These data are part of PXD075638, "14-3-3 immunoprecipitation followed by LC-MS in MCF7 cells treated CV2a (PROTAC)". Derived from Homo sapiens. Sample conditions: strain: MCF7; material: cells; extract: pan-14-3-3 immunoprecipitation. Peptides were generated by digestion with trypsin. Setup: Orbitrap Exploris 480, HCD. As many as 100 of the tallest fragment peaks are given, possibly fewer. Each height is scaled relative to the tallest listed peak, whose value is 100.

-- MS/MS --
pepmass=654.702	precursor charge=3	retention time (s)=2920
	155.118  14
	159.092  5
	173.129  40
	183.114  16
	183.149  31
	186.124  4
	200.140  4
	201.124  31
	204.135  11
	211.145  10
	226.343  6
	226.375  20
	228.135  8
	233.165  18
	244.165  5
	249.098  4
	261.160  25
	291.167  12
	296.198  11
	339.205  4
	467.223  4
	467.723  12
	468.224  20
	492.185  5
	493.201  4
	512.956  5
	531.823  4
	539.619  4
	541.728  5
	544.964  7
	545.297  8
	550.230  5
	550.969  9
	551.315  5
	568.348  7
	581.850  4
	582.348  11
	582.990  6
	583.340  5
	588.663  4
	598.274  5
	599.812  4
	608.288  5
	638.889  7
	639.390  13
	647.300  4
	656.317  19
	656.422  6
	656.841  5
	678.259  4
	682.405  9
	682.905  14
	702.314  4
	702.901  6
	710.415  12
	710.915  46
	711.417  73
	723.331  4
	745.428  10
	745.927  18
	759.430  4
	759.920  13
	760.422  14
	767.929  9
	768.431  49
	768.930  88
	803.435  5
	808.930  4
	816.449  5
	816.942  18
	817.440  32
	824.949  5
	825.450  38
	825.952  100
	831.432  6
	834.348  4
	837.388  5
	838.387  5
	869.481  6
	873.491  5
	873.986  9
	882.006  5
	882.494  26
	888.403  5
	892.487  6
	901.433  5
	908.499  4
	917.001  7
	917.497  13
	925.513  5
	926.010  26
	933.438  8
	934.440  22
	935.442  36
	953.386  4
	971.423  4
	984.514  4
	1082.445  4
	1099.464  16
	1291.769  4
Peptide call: LSLNNGSITHLVIRPN[+0.9840]GR
Confidence: very low
Other possibilities: LSLNN[+0.9840]GSITHLVIRPNGR (very low)
Matched peaks, taking the likeliest candidate: 173.129 (a2+) | 183.114 (b2-H2O+) | 201.124 (b2+) | 296.198 (b3-H2O+) | 531.823 (y9++) | 582.348 (y10++) | 638.889 (y11++) | 682.405 (y12++) | 682.905 (y12++ M+1) | 710.915 (y13++) | 711.417 (y13++ M+1) | 759.430 (y14-NH3++) | 767.929 (y14++) | 816.449 (y15-NH3++) | 824.949 (y15++)